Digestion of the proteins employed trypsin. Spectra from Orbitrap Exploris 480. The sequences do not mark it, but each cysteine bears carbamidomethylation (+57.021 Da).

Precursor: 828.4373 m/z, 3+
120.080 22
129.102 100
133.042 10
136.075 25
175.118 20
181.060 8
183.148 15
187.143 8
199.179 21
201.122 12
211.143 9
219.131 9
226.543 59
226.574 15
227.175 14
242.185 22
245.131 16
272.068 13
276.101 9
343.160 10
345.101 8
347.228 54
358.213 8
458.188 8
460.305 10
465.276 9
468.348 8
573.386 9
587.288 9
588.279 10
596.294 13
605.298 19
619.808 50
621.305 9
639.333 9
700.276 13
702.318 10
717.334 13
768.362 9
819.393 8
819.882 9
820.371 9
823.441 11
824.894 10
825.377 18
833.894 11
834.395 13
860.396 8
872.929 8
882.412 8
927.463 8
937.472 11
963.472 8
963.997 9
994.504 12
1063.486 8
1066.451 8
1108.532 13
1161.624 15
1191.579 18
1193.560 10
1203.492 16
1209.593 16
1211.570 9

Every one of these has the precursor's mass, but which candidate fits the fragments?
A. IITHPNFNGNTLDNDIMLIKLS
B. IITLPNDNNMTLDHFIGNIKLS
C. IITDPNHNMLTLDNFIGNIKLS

Option A: IITHPNFNGNTLDNDIMLIKLS. The number of matched b and y ions is 14 for A, 4 for B and 4 for C.

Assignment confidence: firm
Fragment matches:
ion	m/z
immonium F	120.080
a2	199.179
y2-H2O	201.122
y2	219.131
b2	227.175
LDN internal	343.160
DND internal	345.101
y3	347.228
IML internal	358.213
y4	460.305
b4	465.276
LIKL internal	468.348
y5	573.386
b11-H2O²⁺	596.294
b11²⁺	605.298
b7	823.441
b15-H2O²⁺	824.894
b15-NH3²⁺	825.377
b15²⁺	833.894
b15²⁺ isotope	834.395
b8	937.472
b9	994.504
b10	1108.532
y10	1161.624
b11-H2O	1191.579
b11	1209.593